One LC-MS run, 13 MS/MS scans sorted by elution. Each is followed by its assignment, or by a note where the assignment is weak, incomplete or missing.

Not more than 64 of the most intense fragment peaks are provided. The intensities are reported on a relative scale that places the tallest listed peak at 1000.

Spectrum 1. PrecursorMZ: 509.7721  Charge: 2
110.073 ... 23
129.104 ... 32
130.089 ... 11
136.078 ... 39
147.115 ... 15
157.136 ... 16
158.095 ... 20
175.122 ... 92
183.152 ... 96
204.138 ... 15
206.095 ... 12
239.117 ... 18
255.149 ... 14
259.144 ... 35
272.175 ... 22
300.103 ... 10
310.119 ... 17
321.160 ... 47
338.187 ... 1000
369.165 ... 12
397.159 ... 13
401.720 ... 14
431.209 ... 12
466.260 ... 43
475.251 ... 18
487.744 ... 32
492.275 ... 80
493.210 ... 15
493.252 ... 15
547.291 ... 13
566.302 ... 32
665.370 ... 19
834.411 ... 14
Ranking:
- TSEEGLVGAR (prob. 0.60)
Peak annotations:
- y1-NH3, 158.10
- y1, 175.12

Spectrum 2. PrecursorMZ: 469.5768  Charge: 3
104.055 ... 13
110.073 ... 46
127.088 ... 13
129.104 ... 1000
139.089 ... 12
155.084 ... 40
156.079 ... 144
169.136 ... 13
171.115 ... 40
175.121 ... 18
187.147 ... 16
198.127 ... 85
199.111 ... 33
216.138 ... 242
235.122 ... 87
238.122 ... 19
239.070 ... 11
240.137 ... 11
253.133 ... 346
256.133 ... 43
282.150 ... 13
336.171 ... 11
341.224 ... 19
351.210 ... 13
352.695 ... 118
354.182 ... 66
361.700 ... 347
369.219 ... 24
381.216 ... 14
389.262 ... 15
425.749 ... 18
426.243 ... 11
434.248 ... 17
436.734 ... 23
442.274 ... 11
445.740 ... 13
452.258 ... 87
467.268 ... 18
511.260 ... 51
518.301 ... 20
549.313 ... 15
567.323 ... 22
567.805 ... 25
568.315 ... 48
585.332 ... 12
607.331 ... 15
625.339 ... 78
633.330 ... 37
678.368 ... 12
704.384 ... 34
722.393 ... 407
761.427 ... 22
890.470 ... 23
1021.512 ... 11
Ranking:
- NGTLMEKDETIR (prob. 0.90)
Modifications: none
Mass error: +15.2 ppm
Peak annotations:
- imm(M), 104.06
- y1, 175.12
- y6²⁺, 381.22
- y7-H2O²⁺, 436.73
- y7²⁺, 445.74
- y8²⁺, 511.26
- y4, 518.30
- y9²⁺, 567.81
- y5, 633.33
- y6, 761.43
- y7, 890.47
- y8, 1021.51

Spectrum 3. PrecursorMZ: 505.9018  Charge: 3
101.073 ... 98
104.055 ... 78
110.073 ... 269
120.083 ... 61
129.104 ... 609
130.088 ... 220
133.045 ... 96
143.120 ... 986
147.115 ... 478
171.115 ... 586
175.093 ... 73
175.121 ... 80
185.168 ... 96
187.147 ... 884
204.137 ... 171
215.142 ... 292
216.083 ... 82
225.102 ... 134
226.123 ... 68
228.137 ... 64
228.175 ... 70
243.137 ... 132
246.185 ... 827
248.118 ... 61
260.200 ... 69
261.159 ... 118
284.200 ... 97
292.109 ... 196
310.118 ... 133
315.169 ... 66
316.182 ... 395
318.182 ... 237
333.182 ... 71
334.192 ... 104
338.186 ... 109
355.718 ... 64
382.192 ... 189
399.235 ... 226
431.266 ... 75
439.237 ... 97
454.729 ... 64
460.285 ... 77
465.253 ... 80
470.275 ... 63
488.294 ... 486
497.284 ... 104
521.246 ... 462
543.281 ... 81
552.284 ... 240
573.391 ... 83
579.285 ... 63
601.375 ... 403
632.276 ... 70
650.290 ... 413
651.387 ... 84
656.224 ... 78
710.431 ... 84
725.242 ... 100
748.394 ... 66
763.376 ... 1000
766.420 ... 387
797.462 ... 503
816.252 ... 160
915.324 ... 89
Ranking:
- EHNC(cam)DC(cam)VIGLGGGK (prob. 0.99)
Modifications: carbamidomethylation on C4 and carbamidomethylation on C6
Mass error: +15.1 ppm
Peak annotations:
- imm(H), 110.07
- y1-H2O, 129.10
- y1-NH3, 130.09
- imm(C(cam)), 133.05
- y1, 147.12
- y2, 204.14
- y3, 261.16
- y4, 318.18
- y5, 431.27
- y6, 488.29
- y7, 601.38
- b5, 656.22
- b6, 816.25
- b7, 915.32

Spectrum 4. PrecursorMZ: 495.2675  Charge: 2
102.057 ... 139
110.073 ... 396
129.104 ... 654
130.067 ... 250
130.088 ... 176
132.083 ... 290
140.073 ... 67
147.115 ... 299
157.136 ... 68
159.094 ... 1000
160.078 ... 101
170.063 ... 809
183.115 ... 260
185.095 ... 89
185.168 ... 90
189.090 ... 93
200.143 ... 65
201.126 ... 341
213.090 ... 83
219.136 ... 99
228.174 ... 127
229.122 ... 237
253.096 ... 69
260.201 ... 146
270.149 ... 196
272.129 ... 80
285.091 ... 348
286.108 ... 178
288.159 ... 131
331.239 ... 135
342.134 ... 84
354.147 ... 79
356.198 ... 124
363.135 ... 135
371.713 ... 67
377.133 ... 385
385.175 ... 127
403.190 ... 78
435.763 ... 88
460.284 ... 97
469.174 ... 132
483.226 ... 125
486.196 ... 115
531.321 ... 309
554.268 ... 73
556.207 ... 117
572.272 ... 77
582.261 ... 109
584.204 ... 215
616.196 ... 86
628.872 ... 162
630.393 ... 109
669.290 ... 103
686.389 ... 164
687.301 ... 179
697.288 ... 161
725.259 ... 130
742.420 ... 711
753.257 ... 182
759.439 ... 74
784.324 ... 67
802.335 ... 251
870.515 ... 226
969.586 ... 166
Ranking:
- ETEVAEALK (prob. 0.90)
Modifications: none
Mass error: +12.9 ppm
Peak annotations:
- a1, 102.06
- y1-H2O, 129.10
- y1-NH3, 130.09
- y1, 147.12
- b2-H2O, 213.09
- y2, 260.20
- y3, 331.24
- b3-H2O, 342.13
- y4, 460.28
- y5, 531.32
- y6, 630.39
- y7, 759.44
Likely also present: WDDTDHLS [z=2] - y2 219.14, y3 356.20, y5 572.27, y6 687.30, y7 802.34

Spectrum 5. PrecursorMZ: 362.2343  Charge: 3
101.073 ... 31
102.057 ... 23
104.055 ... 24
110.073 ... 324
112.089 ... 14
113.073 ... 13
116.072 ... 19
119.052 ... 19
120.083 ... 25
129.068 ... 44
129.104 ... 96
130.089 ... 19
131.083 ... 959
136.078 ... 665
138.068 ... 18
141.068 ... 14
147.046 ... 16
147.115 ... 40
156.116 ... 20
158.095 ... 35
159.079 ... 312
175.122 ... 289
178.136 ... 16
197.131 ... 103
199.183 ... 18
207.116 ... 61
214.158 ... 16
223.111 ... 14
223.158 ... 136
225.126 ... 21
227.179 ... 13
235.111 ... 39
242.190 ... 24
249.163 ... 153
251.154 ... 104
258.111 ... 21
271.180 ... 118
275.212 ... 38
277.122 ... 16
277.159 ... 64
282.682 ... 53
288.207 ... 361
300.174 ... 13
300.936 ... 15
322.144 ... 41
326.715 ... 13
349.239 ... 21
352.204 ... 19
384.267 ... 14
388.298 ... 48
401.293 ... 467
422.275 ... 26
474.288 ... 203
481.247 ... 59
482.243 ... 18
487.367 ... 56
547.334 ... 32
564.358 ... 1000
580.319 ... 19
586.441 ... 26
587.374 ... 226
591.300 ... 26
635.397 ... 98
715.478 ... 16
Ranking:
- QLGAEVVLKK (prob. 0.90)
Modifications: none
Mass error: +14.6 ppm
Peak annotations:
- a1, 101.07
- imm(E), 102.06
- y1-H2O, 129.10
- y1-NH3, 130.09
- y1, 147.12
- a2, 214.16
- b2-NH3, 225.13
- a3, 271.18
- y2, 275.21
- y6-H2O²⁺, 349.24
- b4-H2O, 352.20
- y3, 388.30
- y8²⁺, 422.28
- b5-H2O, 481.25
- y4, 487.37
- b6-H2O, 580.32
- y5, 586.44
- y6, 715.48

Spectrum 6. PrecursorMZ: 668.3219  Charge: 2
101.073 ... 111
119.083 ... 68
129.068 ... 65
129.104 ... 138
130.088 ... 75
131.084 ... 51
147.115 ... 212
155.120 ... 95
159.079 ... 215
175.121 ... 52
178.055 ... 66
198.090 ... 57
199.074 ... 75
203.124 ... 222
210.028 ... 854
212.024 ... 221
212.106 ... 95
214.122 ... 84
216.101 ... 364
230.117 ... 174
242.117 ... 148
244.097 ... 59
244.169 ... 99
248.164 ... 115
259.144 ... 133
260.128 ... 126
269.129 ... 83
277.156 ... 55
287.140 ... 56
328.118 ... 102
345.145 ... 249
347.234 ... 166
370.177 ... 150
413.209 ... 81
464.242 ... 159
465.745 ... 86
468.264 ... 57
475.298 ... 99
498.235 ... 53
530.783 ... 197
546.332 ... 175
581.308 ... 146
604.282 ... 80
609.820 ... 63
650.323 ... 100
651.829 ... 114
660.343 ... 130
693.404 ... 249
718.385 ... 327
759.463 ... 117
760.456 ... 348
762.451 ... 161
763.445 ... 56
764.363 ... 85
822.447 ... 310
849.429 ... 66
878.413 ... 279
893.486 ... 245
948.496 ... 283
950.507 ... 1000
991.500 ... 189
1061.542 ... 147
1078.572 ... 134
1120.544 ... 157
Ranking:
- TNELNNWSETK (prob. 0.99)
Modifications: none
Mass error: +14.2 ppm
Peak annotations:
- y1-H2O, 129.10
- y1-NH3, 130.09
- y1, 147.12
- b2-H2O, 198.09
- b2-NH3, 199.07
- b2, 216.10
- y2, 248.16
- b3-NH3, 328.12
- b3, 345.15
- y4, 464.24
- y5, 650.32
- y6, 764.36
- y7, 878.41
- y8, 991.50
- y9, 1120.54

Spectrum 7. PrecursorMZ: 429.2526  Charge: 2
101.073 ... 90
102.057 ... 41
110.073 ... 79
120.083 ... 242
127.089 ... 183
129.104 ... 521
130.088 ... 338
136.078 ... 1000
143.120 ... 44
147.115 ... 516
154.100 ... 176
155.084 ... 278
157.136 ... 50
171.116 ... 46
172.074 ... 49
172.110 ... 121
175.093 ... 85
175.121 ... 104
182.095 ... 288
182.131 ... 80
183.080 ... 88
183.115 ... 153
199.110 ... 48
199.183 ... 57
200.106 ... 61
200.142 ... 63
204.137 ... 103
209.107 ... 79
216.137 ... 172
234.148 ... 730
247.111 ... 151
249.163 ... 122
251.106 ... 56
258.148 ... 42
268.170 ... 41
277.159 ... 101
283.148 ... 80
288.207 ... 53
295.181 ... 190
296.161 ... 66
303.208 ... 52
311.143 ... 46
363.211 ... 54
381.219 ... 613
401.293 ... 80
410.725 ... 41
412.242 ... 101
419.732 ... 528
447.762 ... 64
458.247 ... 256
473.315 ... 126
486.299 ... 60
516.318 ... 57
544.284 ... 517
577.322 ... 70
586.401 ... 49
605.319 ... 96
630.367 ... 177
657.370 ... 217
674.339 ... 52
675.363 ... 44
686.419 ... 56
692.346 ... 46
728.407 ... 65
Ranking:
- QVNDLLR (prob. 0.90)
Modifications: none
Mass error: +16.3 ppm
Peak annotations:
- a1, 101.07
- y1, 175.12
- a2, 200.14
- y2, 288.21
- y3, 401.29
- y4, 516.32
- y5, 630.37
Likely also present: QALYFSK [z=2] - y1 147.12, b2 200.11, y2 234.15, y3 381.22, y4 544.28, y5 657.37, y6 728.41

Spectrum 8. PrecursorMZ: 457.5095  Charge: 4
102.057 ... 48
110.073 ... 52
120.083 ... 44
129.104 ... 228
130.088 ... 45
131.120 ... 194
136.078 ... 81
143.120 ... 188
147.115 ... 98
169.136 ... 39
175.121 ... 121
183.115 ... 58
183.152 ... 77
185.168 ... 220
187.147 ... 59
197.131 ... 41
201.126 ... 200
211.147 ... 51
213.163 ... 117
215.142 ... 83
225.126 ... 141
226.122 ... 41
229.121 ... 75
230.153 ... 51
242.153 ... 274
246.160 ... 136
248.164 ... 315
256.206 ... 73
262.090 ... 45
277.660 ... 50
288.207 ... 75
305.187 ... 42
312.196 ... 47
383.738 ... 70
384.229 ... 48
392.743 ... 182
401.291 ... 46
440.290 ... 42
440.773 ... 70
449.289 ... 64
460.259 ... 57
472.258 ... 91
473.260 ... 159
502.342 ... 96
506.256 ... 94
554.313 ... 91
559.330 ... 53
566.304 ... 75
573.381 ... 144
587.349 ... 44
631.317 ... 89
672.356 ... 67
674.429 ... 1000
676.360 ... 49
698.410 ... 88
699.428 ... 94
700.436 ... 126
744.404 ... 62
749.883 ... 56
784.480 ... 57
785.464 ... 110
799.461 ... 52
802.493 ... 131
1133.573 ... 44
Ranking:
- IQNKPISDYTIHELR (prob. 0.90)
Modifications: none
Mass error: +22.0 ppm
Peak annotations:
- imm(E), 102.06
- imm(H), 110.07
- imm(Y), 136.08
- y1, 175.12
- b2-NH3, 225.13
- b2, 242.15
- y4²⁺, 277.66
- y2, 288.21
- y4, 554.31
- y11²⁺, 672.36
- y9, 1133.57

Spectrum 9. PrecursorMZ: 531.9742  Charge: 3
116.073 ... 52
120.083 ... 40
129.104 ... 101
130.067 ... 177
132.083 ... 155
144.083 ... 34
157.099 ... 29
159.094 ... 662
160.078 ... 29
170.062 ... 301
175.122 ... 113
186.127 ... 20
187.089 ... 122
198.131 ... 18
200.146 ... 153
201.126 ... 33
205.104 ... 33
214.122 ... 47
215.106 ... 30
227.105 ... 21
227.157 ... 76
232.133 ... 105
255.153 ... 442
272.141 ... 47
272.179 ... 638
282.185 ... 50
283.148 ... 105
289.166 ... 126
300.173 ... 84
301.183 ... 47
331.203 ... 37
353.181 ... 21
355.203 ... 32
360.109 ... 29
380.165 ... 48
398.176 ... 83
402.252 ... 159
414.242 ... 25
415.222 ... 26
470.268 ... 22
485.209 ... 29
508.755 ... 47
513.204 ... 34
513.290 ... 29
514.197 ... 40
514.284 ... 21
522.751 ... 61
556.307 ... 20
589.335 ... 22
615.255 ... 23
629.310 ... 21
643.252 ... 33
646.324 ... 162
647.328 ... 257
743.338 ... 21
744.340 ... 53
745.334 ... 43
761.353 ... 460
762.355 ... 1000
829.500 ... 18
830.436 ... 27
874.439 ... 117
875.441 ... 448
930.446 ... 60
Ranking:
- QQIIDGKIEVPEKP (prob. 0.90)
Modifications: none
Mass error: +14.7 ppm
Peak annotations:
- y1, 116.07
- b3-NH3, 353.18
- y3-H2O, 355.20
- y4, 470.27
- b9²⁺, 513.29
- y10²⁺, 556.31

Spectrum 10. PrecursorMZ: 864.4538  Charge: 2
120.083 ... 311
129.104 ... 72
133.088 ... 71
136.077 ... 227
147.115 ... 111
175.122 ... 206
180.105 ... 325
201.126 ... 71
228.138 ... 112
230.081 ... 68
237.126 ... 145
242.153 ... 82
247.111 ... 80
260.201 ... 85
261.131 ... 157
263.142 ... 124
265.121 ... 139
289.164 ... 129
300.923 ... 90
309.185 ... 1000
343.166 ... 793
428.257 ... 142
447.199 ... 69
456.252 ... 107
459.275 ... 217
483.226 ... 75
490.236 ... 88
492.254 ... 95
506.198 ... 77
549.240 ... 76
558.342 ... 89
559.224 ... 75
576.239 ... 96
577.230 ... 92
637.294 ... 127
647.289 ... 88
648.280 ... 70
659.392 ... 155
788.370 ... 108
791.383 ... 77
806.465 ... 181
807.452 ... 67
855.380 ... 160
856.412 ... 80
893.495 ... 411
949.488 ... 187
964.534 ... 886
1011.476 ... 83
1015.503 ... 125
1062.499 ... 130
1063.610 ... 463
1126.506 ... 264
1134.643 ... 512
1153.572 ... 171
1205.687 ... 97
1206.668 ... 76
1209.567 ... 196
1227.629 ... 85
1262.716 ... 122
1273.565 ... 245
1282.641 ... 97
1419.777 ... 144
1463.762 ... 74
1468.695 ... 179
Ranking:
- YTSNGAAVASFTVAVNR (prob. 0.99)
Modifications: none
Mass error: +16.9 ppm
Peak annotations:
- imm(F), 120.08
- imm(Y), 136.08
- y1, 175.12
- internal TV, 201.13
- a2, 237.13
- internal AAV, 242.15
- b2-H2O, 247.11
- b2, 265.12
- y2, 289.16
- y4, 459.28
- b5-NH3, 506.20
- y5, 558.34
- b6-H2O, 576.24
- b6-NH3, 577.23
- b7-H2O, 647.29
- b7-NH3, 648.28
- y6, 659.39
- y7, 806.47
- y8, 893.50
- y9, 964.53
- y10, 1063.61
- y11, 1134.64
- y12, 1205.69
- y13, 1262.72
- y15, 1463.76
Likely also present: IM(ox)GEEGFGNQFQDLK [z=2] - y1 147.12, y2 260.20, b2 261.13, b4 447.20, y8 949.49, y10 1153.57, y13 1468.70

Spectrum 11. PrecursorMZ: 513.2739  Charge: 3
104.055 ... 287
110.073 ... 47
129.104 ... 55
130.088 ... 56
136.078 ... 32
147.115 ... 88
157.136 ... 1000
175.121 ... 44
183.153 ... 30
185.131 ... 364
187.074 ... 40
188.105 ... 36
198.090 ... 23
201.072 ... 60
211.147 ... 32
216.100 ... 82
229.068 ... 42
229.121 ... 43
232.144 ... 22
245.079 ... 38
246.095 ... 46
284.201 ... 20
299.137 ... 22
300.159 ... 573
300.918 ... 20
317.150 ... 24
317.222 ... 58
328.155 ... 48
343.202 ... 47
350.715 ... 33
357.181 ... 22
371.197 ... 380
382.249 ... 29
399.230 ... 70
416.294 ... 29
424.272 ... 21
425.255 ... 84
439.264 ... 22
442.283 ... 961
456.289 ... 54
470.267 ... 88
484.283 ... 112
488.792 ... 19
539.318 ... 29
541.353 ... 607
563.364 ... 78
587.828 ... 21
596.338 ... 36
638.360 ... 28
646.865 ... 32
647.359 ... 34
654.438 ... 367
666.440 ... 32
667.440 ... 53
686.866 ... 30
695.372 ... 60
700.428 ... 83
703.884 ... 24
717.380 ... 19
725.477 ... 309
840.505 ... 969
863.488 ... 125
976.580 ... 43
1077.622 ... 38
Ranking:
- MNTNTLYHFVGIK (prob. 0.99)
Modifications: none
Mass error: +15.6 ppm
Peak annotations:
- imm(M), 104.06
- imm(H), 110.07
- y1-H2O, 129.10
- y1-NH3, 130.09
- imm(Y), 136.08
- y1, 147.12
- b2-NH3, 229.07
- b2, 246.10
- y3, 317.22
- y6²⁺, 350.72
- y4, 416.29
- y8²⁺, 488.79
- y9²⁺, 539.32
- y5, 563.36
- y10-NH3²⁺, 587.83
- y10²⁺, 596.34
- y11-NH3²⁺, 638.36
- y11²⁺, 646.87
- y12-NH3²⁺, 695.37
- y6, 700.43
- y12²⁺, 703.88
- y7, 863.49
- y8, 976.58
- y9, 1077.62
Likely also present: AIDALVPIGR [z=2] - y1 175.12, b2 185.13, y2 232.14, b3 300.16, b4 371.20, y4 442.28, b5 484.28, y5 541.35, y6 654.44, y7 725.48, y8 840.51

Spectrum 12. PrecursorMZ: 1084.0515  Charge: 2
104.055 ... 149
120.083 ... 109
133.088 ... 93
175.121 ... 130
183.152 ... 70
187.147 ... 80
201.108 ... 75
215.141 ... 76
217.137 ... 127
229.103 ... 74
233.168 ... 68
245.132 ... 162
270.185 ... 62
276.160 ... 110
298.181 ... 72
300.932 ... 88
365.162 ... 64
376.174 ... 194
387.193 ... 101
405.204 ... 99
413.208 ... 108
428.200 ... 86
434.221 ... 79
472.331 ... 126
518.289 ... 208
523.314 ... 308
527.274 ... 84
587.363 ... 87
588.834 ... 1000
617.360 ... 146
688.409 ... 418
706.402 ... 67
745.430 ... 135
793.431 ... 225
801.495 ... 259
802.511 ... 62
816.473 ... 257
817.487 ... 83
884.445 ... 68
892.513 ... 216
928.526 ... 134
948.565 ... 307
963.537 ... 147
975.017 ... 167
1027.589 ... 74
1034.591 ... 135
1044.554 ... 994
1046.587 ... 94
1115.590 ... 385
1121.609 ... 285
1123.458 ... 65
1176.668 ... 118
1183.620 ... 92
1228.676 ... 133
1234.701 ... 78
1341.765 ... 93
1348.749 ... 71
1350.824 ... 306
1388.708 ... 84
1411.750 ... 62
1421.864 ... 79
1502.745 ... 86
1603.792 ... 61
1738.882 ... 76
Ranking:
- MSPLSDSTNLSAAVSGVDLFR (prob. 0.90)
Modifications: none
Mass error: +11.9 ppm
Peak annotations:
- imm(M), 104.06
- imm(F), 120.08
- y1, 175.12
- y6, 706.40
- y7, 793.43
- y9, 963.54
- y19²⁺, 975.02
- y11, 1121.61
- y12, 1234.70
- y13, 1348.75
- y17, 1738.88

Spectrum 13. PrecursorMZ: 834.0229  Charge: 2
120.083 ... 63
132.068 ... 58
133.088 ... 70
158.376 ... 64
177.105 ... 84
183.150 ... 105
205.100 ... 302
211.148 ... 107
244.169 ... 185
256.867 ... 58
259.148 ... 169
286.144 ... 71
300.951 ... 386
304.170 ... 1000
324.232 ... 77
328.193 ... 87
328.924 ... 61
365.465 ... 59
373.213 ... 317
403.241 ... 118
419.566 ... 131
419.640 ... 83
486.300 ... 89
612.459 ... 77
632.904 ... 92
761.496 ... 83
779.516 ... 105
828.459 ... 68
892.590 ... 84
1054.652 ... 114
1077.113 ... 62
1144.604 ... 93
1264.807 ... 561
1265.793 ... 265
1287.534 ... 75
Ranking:
- GFVVPILLTQLLPEK (prob. 0.90)
Modifications: none
Mass error: +14.6 ppm
Peak annotations:
- imm(F), 120.08
- a2, 177.11
- internal PI-CO, 183.15
- b2, 205.10
- internal PI, 211.15
- b3, 304.17
- internal PIL, 324.23
- y3, 373.21
- b4, 403.24
- y4, 486.30
- y11²⁺, 632.90
- y11, 1264.81

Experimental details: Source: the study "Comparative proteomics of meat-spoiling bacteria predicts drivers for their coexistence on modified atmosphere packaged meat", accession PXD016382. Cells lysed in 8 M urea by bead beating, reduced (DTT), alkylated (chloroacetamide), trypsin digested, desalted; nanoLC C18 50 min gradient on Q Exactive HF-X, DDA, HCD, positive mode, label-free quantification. Experimental condition: material: bacterial cells; medium: meat simulation medium; time: exponential growth phase. Protease for the digest: trypsin. Fragment spectra were generated by HCD and measured on Q Exactive HF-X.